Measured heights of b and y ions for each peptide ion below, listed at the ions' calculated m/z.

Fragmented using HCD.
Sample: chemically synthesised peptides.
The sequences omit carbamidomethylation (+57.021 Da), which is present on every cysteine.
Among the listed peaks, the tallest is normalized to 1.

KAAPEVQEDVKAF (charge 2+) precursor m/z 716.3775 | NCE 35
166.09 / 0.33 [y1]
200.14 / 0.27 [b2]
237.12 / 0.22 [y2]
271.18 / 0.67 [b3]
362.70 / 0.03 [b7(2+)]
365.22 / 0.66 [y3]
368.23 / 0.03 [b4]
464.29 / 0.19 [y4]
468.25 / 0.07 [y8(2+)]
484.74 / 0.05 [b9(2+)]
497.27 / 0.29 [b5]
534.27 / 0.06 [b10(2+)]
579.31 / 0.09 [y5]
581.29 / 0.11 [y10(2+)]
596.34 / 0.45 [b6]
633.84 / 0.22 [b12(2+)]
708.36 / 0.06 [y6]
724.40 / 0.23 [b7]
836.41 / 0.11 [y7]
853.44 / 0.14 [b8]
935.48 / 0.08 [y8]
968.47 / 1.00 [b9]
1064.53 / 0.02 [y9]
1067.54 / 0.69 [b10]
1161.58 / 0.28 [y10]
1195.63 / 0.04 [b11]
1232.62 / 0.08 [y11]
1303.65 / 0.05 [y12]

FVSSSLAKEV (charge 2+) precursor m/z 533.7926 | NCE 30
118.09 / 0.08 [y1]
247.14 / 0.49 [b2]
334.18 / 0.08 [b3]
375.22 / 0.18 [y3]
410.72 / 0.01 [y8(2+)]
410.73 / 0.01 [b8(2+)]
446.26 / 0.09 [y4]
475.25 / 0.03 [b9(2+)]
559.34 / 0.06 [y5]
621.32 / 0.02 [b6]
646.38 / 0.11 [y6]
692.36 / 0.02 [b7]
733.41 / 0.11 [y7]
820.44 / 1.00 [y8]
820.46 / 1.00 [b8]
919.51 / 0.06 [y9]
949.50 / 0.06 [b9]

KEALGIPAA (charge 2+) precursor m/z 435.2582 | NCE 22
161.09 / 0.01 [y2]
258.14 / 0.77 [y3]
306.69 / 0.01 [b6(2+)]
329.18 / 0.01 [b3]
355.22 / 0.18 [b7(2+)]
371.23 / 0.01 [y4]
390.73 / 0.04 [b8(2+)]
428.25 / 0.02 [y5]
442.27 / 0.04 [b4]
499.29 / 0.04 [b5]
541.33 / 0.01 [y6]
612.37 / 1.00 [y7]
709.42 / 0.01 [b7]
780.46 / 0.12 [b8]

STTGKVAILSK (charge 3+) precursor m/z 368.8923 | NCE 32
147.11 / 0.58 [y1]
189.09 / 0.27 [b2]
234.14 / 1.00 [y2]
347.23 / 0.69 [y3]
379.76 / 0.07 [y7(2+)]
408.27 / 0.10 [y8(2+)]
458.79 / 0.13 [y9(2+)]
460.31 / 0.22 [y4]
509.32 / 0.06 [y10(2+)]
531.35 / 0.43 [y5]
574.32 / 0.05 [b6]
630.42 / 0.40 [y6]
645.36 / 0.07 [b7]
758.51 / 0.04 [y7]
815.53 / 0.06 [y8]

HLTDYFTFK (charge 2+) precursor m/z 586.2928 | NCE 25
147.11 / 0.14 [y1]
251.15 / 1.00 [b2]
294.18 / 0.18 [y2]
352.20 / 0.04 [b3]
389.18 / 0.01 [b6(2+)]
395.23 / 0.10 [y3]
439.71 / 0.03 [b7(2+)]
467.22 / 0.13 [b4]
517.76 / 0.01 [y8(2+)]
542.30 / 0.04 [y4]
630.29 / 0.05 [b5]
705.36 / 0.15 [y5]
777.36 / 0.07 [b6]
820.39 / 0.06 [y6]
878.40 / 0.09 [b7]
921.44 / 0.80 [y7]
1025.47 / 0.06 [b8]
1034.52 / 0.31 [y8]

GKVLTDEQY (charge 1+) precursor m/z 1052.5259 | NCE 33
182.08 / 0.10 [y1]
186.12 / 1.00 [b2]
285.19 / 0.91 [b3]
310.14 / 0.36 [y2]
398.28 / 0.92 [b4]
439.18 / 0.06 [y3]
499.32 / 0.52 [b5]
554.21 / 0.04 [y4]
614.35 / 0.93 [b6]
655.26 / 0.14 [y5]
743.39 / 0.61 [b7]
768.34 / 0.20 [y6]
867.41 / 0.08 [y7]
871.45 / 0.56 [b8]

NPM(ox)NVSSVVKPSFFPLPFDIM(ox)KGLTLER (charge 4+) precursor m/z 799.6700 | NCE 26
175.12 / 0.26 [y1]
212.10 / 0.22 [b2]
359.14 / 0.13 [b3]
473.18 / 0.11 [b4]
482.27 / 0.07 [y8(2+)]
518.29 / 0.07 [y4]
538.81 / 0.27 [y9(2+)]
549.30 / 0.10 [y14(3+)]
572.25 / 0.36 [b5]
596.32 / 0.06 [y10(2+)]
598.33 / 0.08 [y15(3+)]
688.40 / 0.23 [y6]
702.35 / 0.06 [b13(2+)]
708.71 / 0.47 [y18(3+)]
718.38 / 0.66 [y12(2+)]
751.41 / 0.30 [y19(3+)]
784.43 / 0.68 [y20(3+)]
816.49 / 0.10 [y7]
817.46 / 0.09 [y21(3+)]
823.45 / 1.00 [y14(2+)]
845.38 / 0.18 [b8]
846.47 / 0.23 [y22(3+)]
875.48 / 0.69 [y23(3+)]
880.96 / 0.12 [b16(2+)]
896.99 / 0.23 [y15(2+)]
908.50 / 0.24 [y24(3+)]
929.48 / 0.13 [b17(2+)]
944.45 / 0.36 [b9]
946.51 / 0.46 [y25(3+)]
970.52 / 0.11 [y16(2+)]
995.53 / 0.14 [y26(3+)]
1060.53 / 0.13 [b19(2+)]
1062.56 / 0.80 [y18(2+)]
1435.76 / 0.09 [y12]

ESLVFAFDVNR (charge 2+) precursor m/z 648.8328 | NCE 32
175.12 / 0.06 [y1]
217.08 / 0.12 [b2]
289.16 / 0.02 [y2]
330.17 / 0.18 [b3]
388.23 / 0.17 [y3]
429.23 / 0.05 [b4]
503.26 / 0.10 [y4]
576.30 / 0.01 [b5]
650.33 / 0.25 [y5]
721.36 / 0.45 [y6]
868.43 / 1.00 [y7]
967.50 / 0.33 [y8]
1080.58 / 0.04 [y9]

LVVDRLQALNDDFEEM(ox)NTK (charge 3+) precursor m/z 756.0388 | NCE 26
147.11 / 0.05 [y1]
213.16 / 0.52 [b2]
248.16 / 0.02 [y2]
362.20 / 0.05 [y3]
412.75 / 0.06 [b7(2+)]
448.27 / 0.16 [b8(2+)]
457.70 / 0.08 [y7(2+)]
504.81 / 0.06 [b9(2+)]
509.24 / 0.11 [y4]
572.73 / 0.01 [y9(2+)]
583.36 / 0.06 [b5]
619.35 / 0.02 [b11(2+)]
629.75 / 0.06 [y10(2+)]
638.28 / 0.23 [y5]
676.86 / 0.08 [b12(2+)]
686.29 / 0.06 [y11(2+)]
696.44 / 0.08 [b6]
767.32 / 0.31 [y6]
824.50 / 0.25 [b7]
895.54 / 0.43 [b8]
914.39 / 0.22 [y7]
920.43 / 0.04 [y15(2+)]
977.94 / 0.12 [y16(2+)]
1008.62 / 0.24 [b9]
1009.98 / 0.05 [b17(2+)]
1027.48 / 1.00 [y17(2+)]
1029.42 / 0.16 [y8]
1077.01 / 0.09 [y18(2+)]
1122.66 / 0.03 [b10]
1144.45 / 0.18 [y9]
1237.69 / 0.03 [b11]
1258.49 / 0.25 [y10]
1352.72 / 0.06 [b12]
1442.61 / 0.02 [y12]